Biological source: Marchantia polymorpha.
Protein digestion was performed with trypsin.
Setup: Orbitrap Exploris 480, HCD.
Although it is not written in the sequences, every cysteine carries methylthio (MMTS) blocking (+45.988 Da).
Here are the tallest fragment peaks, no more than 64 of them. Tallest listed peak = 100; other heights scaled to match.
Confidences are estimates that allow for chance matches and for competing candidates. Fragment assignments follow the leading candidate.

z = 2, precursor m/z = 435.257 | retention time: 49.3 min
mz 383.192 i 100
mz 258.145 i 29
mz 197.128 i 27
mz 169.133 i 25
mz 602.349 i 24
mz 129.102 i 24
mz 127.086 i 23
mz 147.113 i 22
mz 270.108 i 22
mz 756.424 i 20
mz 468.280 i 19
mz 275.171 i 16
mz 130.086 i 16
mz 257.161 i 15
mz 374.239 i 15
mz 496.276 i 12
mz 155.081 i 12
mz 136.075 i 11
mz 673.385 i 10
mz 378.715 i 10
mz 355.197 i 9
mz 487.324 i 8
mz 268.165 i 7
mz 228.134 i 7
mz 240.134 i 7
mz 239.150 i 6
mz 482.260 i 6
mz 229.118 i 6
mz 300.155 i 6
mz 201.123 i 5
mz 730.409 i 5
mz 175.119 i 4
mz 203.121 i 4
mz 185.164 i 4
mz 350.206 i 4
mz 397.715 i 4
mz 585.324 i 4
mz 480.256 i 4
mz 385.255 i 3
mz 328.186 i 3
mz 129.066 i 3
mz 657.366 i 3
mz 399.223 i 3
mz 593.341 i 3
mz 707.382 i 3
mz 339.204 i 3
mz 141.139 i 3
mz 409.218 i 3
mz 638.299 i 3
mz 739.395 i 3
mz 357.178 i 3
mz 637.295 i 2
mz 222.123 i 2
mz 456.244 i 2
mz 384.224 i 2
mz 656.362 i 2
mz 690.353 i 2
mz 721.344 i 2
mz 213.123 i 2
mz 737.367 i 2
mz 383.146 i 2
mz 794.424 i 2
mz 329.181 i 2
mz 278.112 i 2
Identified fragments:
m/z 147.11: y1
m/z 275.17: y2
m/z 374.24: y3
m/z 487.32: y4
m/z 602.35: y5
m/z 673.39: y6
m/z 730.41: y7
m/z 197.13: b2
m/z 268.17: b3
m/z 383.19: b4
m/z 496.28: b5
m/z 129.10: y1-H2O
m/z 130.09: y1-NH3
m/z 257.16: y2-H2O
m/z 258.15: y2-NH3
m/z 585.32: y5-NH3
m/z 656.36: y6-NH3
m/z 169.13: a2
m/z 355.20: a4
m/z 468.28: a5
m/z 129.07: int(GA)
m/z 201.12: int(DI-CO)
m/z 228.13: int(VQ)
m/z 229.12: int(DI)
m/z 300.16: int(ADI)
m/z 328.19: int(DIV)
m/z 357.18: int(GADI)
m/z 399.22: int(ADIV)
m/z 456.24: int(DIVQ)
Candidate: [Delta:H(2)C(2)]-LGADIVQK (prob. 85%); or other (prob. 15%)
Modifications: an acetaldehyde adduct on the N-terminus
Theoretical neutral mass: 868.5018 Da
Explained intensity: 70%
Cleavages seen: 7 of 7
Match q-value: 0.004
From protein: RuBisCO large subunit-binding protein subunit alpha, chloroplastic (AXG93_509s1240, A0A176WBB0)
Taxon: Marchantia polymorpha
Neutral mass: 868.499 Da
Residues the ladder does not order: none